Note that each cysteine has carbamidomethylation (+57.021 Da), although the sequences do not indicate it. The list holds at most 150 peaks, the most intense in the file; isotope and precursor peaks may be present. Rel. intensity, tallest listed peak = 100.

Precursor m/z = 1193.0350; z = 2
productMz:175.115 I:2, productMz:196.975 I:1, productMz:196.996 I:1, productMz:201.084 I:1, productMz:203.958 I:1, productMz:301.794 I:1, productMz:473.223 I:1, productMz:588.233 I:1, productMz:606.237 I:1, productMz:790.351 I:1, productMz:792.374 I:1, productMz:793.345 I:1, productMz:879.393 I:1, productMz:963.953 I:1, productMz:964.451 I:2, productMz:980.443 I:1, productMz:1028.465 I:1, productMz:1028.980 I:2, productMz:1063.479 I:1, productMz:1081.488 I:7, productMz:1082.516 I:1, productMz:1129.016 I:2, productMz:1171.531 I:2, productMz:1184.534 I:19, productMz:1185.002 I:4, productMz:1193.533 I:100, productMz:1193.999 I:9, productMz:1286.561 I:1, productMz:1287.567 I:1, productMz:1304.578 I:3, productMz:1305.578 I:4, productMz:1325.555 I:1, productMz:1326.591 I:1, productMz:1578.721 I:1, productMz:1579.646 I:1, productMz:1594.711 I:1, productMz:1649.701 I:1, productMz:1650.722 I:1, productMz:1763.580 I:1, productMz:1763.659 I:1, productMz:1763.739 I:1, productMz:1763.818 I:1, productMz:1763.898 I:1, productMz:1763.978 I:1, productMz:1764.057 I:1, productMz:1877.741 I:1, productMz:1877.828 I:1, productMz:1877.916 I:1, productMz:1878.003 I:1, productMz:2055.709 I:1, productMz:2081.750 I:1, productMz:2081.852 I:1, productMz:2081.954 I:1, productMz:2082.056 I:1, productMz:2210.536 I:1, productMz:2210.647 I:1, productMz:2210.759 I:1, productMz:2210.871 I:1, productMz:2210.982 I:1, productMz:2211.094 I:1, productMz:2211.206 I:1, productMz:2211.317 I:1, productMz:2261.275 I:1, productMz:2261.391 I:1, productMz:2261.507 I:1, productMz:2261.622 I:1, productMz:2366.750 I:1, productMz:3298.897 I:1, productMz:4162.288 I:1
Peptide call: EAEEFLANREDTTSGGTSWER
Conf.: 0.90
Next best: none
Modified residues: none
Error: +1.6 ppm
Intensity explained: 23%
Backbone bonds with an ion: 11 of 20
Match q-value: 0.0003
Precursor neutral mass: 2384.055 Da
Stretches of unproven order: E1-A2, L6-A7, N8-R9, E10-D11, G15-E20
Explained peaks:
201.084: b2
473.223: y3-NH3
588.233: b5-H2O
606.237: b5
790.351: b7
792.374: y7
879.393: y8
963.953: y17²⁺
980.443: y9
1028.465: y18²⁺
1063.479: y10-H2O
1081.488: y10
1171.531: b10-H2O
1184.534: parent-NH3²⁺
1286.561: b11-H2O
1287.567: b11-H2O+i
1304.578: b11
1305.578: b11+i
1325.555: y12
1649.701: y15-NH3
1877.828: b18-H2O
2210.982: b20

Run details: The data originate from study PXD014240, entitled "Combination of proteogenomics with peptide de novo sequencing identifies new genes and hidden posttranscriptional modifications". Taxon: Sordaria macrospora. The sample: strain: R19027 (wild type); genotype: wild type; genome: PRJNA391581; material: mycelium; time: 7 days; medium: BMM liquid medium; method: trypsin digestion, pH 8. The digest was prepared with trypsin.